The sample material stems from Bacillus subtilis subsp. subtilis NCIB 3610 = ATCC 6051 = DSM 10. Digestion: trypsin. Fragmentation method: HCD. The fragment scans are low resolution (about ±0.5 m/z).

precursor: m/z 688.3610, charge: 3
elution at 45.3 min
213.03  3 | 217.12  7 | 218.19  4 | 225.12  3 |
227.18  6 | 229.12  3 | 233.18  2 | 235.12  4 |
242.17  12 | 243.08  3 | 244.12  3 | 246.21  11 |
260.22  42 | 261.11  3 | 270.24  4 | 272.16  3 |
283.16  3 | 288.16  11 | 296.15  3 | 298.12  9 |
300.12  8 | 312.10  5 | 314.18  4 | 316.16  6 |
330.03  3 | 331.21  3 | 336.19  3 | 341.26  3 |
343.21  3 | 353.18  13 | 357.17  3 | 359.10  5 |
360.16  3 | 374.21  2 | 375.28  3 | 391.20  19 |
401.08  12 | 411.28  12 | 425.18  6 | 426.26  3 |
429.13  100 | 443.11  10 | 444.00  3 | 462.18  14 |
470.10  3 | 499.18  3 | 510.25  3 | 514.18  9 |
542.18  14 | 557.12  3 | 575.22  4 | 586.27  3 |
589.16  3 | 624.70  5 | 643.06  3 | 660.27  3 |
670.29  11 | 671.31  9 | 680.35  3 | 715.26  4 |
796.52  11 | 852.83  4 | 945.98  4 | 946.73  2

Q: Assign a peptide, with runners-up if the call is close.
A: {"TADAIYSESELDRLPALAK": "99%"}

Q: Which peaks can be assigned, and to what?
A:
- 796.52: y14++
- 945.98: y17++
- 288.16: b3
- 359.10: b4
- 260.22: a3

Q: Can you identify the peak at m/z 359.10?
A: You are looking at b4 at m/z 359.10, which corresponds to the first 4 residues (TADA), charge 1+.

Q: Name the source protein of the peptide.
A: Uncharacterized protein YfhO (yfhO, O31582), residues 592 to 610.